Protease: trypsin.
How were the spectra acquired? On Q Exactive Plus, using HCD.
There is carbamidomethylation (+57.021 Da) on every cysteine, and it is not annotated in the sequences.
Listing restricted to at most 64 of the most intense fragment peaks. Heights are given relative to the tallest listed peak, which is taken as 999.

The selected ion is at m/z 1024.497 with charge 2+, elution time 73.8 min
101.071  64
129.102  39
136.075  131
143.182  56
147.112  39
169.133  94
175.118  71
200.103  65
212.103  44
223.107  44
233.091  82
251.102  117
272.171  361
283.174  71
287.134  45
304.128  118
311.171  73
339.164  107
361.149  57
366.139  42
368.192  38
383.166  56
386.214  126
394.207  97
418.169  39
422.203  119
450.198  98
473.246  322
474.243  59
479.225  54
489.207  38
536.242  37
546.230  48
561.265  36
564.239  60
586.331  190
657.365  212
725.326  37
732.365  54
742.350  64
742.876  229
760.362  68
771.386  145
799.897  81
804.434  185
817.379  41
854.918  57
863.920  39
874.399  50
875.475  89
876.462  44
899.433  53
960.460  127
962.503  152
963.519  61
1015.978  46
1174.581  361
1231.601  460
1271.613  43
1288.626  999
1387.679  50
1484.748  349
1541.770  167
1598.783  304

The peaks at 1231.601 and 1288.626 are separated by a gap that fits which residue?
Gap 57.025: glycine (G), residue mass 57.021.

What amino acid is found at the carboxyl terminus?
Arginine [R].

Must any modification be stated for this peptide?
Modifications to report: none.

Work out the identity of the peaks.
175.118,y1 +R
272.171,y2 +P
386.214,y3 +N
473.246,y4 +S
586.331,y5 +L
657.365,y6 +A
804.434,y7 +F
875.475,y8 +A
962.503,y9 +S
1174.581,y11 +PD
1231.601,y12 +G
1288.626,y13 +G
1387.679,y14 +V
1484.748,y15 +P
742.876,y15^2
1541.770,y16 +G
771.386,y16^2
1598.783,y17 +G
799.897,y17^2
863.920,y18^2 +Q
251.102,b2 +YS
450.198,b4 +AQ
564.239,b6 +GG
760.362,b8 +PV
817.379,b9 +G
874.399,b10 +G
854.918,y18-H2O^2
233.091,b2-H2O
304.128,b3-H2O
489.207,b5-H2O
546.230,b6-H2O
742.350,b8-H2O
223.107,a2
422.203,a4
536.242,a6
732.365,a8
1015.978,precursor-NH3^2
200.103,AQ internal
212.103,NP internal
287.134,SAQ internal
311.171,GGPV internal
101.071,Imm-Q
136.075,Imm-Y

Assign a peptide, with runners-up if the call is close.
YSAQGGPVGGPDSAFALSNPR
How sure: firm, 99%
Runners-up: none close

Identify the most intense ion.
The ion at m/z 1288.626 is y13, corresponding to the last 13 residues (GGPDSAFALSNPR), charge 1+.

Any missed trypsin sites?
Zero missed sites.